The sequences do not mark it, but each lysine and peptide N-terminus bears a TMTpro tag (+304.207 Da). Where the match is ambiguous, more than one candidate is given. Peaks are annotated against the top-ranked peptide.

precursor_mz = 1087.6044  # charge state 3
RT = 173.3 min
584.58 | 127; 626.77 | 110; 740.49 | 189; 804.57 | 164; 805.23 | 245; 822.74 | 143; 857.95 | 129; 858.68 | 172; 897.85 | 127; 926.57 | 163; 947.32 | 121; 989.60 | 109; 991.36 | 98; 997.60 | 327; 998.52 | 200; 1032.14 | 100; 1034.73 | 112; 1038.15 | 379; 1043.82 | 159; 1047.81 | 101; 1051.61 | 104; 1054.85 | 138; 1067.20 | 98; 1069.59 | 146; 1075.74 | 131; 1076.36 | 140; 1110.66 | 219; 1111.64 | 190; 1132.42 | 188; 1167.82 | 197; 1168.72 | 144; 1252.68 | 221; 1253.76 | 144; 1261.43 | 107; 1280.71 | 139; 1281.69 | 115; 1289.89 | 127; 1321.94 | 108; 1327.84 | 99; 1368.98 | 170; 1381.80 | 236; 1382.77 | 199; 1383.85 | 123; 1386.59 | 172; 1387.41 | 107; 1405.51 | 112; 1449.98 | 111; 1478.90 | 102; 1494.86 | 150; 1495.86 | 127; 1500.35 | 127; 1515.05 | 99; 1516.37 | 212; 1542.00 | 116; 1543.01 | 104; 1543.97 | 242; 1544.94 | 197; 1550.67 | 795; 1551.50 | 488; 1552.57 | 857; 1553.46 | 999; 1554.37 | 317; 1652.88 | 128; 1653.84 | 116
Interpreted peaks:
ion	m/z
y6	1034.73
y9	1381.80
y10	1494.86
y11++	804.57
y13++	897.85
y14++	947.32
y17++	1075.74
y18++	1132.42
y23++	1449.98
b4	740.49
b5	926.57
b6	997.60
b7	1110.66
b9	1280.71
b13	1652.88
b20++	1386.59
y16-H2O++	1038.15
y19++ or b8	1167.82
b6 iso1	998.52
b7 iso1	1111.64
b9 iso1	1281.69
y9 iso1	1382.77
y10 iso1	1495.86
b13 iso1	1653.84
Candidate sequences:
- GYTNWAIGLSVADLIESMLKNLSR as its M+1 isotope (very weak, 25%)
- GYTNWAIGLSVADLIESMLKN[Deamidated]LSR (very weak, 20%)
The extra dalton could be deamidation or an isotope peak.
Measured neutral mass: 3259.791 Da (M+1 peak)

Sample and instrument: The sample is from Homo sapiens. The protease here was trypsin. Measured on Orbitrap Fusion Lumos (CID). Fragments were measured at unit resolution, so match them within 0.5 m/z.